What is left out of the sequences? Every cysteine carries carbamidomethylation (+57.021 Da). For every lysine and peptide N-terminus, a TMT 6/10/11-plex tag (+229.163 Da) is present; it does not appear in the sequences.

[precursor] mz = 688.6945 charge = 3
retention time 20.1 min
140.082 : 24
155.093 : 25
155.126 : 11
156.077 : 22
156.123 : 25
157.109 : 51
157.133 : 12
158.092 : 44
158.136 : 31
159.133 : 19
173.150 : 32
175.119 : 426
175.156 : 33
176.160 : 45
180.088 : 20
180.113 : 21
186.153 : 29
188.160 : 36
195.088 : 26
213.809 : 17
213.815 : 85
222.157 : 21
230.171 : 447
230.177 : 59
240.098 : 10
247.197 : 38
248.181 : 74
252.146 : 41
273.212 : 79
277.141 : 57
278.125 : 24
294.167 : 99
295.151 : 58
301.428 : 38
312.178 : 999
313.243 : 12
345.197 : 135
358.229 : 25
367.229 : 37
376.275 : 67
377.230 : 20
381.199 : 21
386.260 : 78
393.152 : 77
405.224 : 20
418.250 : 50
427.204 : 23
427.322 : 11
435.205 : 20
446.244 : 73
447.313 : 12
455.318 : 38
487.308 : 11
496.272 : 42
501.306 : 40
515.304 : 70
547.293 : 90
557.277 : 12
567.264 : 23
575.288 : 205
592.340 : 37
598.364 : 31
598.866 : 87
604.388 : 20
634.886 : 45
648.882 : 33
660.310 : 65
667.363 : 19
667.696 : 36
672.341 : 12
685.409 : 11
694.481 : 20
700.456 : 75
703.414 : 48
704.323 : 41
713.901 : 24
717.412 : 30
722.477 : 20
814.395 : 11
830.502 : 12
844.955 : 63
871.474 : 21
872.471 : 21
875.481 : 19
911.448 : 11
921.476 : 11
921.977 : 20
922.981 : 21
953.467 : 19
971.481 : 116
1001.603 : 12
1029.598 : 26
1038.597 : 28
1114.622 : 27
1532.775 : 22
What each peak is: 175.119 [y(1)], 312.178 [y(2)], 427.204 [y(3)], 345.197 [b(1)], 446.244 [b(2)], 575.288 [b(3)], 672.341 [b(4)], 1029.598 [b(5)], 515.304 [b(5)++], 592.340 [b(7)++], 648.882 [b(8)++], 717.412 [b(9)++], 157.109 [y(1)-H2O], 158.092 [y(1)-NH3], 294.167 [y(2)-H2O], 295.151 [y(2)-NH3], 567.264 [y(5)-CH4SO], 704.323 [y(6)-CH4SO], 971.481 [y(9)-CH4SO], 557.277 [b(3)-H2O], 418.250 [a(2)], 547.293 [a(3)], 1001.603 [a(5)], 667.363 [precursor-CH4SO+++], 195.088 [internal HG], 405.224 [internal PGLH], 427.322 [internal PK-CO], 455.318 [internal PK], 685.409 [internal TEPK], 722.477 [internal PKPGL], 230.171 [tag ion], 667.696 [precursor-CH4SO+++ M+1]
Candidates:
1. DTEPKPGLHGM[+15.9949]DHR | 99%
PTMs: oxidation on M11
Monoisotopic mass: 2063.0624 Da
Matched intensity: 61%
Bonds covered: 11 of 13
Protein match: IQ motif and SEC7 domain-containing protein 1 (Iqsec1, Q8R0S2)
Measured neutral mass: 2063.062 Da
Residues whose order the peaks leave open: P6-G7, G10-M11

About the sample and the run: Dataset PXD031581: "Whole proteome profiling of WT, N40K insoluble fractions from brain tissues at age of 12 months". Species of origin: Mus musculus. Hippocampus extracted with RIPA; insoluble pellet in 8 M urea/2% SDS, in-gel digestion, TMT labeling, basic pH RP-HPLC into 80 fractions, 2.5 h C18 nanoLC gradient, Q Exactive HF data-dependent MS/MS. Sample details: run type: fraction series; material: hippocampus; time: 12 months of age; extract: RIPA-insoluble fraction (8 M urea, 2% SDS); tmt mix: wild type and N40K transgenic; fraction: 34. Proteins were subjected to digestion with trypsin. Fragmentation was carried out by HCD, with Q Exactive HF as the instrument.